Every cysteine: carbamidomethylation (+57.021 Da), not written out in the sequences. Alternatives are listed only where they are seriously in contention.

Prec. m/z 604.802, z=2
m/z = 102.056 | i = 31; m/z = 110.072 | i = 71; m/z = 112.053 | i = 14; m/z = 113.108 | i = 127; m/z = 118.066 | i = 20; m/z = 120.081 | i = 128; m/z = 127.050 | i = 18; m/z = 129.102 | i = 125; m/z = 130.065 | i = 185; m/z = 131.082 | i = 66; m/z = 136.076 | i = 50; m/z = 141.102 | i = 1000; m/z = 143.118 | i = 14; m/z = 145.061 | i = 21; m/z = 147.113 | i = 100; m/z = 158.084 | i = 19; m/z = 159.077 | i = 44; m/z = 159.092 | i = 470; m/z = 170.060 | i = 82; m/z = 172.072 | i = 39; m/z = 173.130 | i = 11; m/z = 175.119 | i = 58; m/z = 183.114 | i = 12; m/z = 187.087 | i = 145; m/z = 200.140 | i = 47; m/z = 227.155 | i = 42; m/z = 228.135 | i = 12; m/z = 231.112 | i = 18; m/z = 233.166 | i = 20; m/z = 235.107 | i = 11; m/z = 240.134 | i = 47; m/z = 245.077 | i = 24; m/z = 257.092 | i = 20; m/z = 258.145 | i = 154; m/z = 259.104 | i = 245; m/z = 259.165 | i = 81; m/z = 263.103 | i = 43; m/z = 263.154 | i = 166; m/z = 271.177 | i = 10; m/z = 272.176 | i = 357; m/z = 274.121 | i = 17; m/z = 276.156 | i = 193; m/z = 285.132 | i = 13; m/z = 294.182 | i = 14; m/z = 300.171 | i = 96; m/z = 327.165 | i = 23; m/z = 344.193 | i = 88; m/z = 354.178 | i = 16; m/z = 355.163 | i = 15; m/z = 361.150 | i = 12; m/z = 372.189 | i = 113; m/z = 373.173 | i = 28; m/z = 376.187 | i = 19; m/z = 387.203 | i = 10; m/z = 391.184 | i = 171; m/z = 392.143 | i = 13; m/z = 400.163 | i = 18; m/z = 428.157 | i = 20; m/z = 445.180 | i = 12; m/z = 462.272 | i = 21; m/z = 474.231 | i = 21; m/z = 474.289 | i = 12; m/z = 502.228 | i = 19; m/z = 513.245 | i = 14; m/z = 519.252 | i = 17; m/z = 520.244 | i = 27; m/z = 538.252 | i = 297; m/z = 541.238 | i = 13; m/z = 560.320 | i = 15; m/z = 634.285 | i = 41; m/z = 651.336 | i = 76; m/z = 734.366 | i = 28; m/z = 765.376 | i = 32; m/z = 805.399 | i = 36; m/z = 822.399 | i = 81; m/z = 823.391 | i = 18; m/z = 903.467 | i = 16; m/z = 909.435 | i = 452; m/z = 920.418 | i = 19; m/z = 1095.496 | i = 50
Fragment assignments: 102.056: immonium E; 120.081: immonium F; 127.050: int SG-18; 129.102: y1-18; 145.061: int SG; 147.113: y1; 159.092: immonium W; 172.072: int GN; 200.140: int NI-28; 228.135: int NI; 235.107: int FD-28; 245.077: int DE; 258.145: y2-18; 259.104: int SGN; 263.103: int FD; 272.176: a2; 274.121: int WS; 276.156: y2; 300.171: b2; 372.189: int SGNI; 373.173: y3-18; 376.187: int IFD; 387.203: b3; 391.184: y3; 392.143: int FDE; 520.244: y4-18; 538.252: y4; 541.238: b5-17; 651.336: y5; 765.376: y6; 822.399: y7; 909.435: y8
Top hit: IWSGNIFDEK
Probability: 0.99
Other candidates: none found
PTMs: none
Theoretical neutral mass: 1207.5873 Da
Backbone bonds with an ion: 8 of 9
From protein: Methionine--tRNA ligase (metG, S5ZL14)
Observed mass: 1207.589 Da

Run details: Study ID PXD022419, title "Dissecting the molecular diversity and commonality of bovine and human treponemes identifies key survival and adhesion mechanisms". Recorded for this sample: organism: Treponema pedis; material: cell pellet. The protease here was trypsin. Measurements were performed with Q Exactive as the instrument.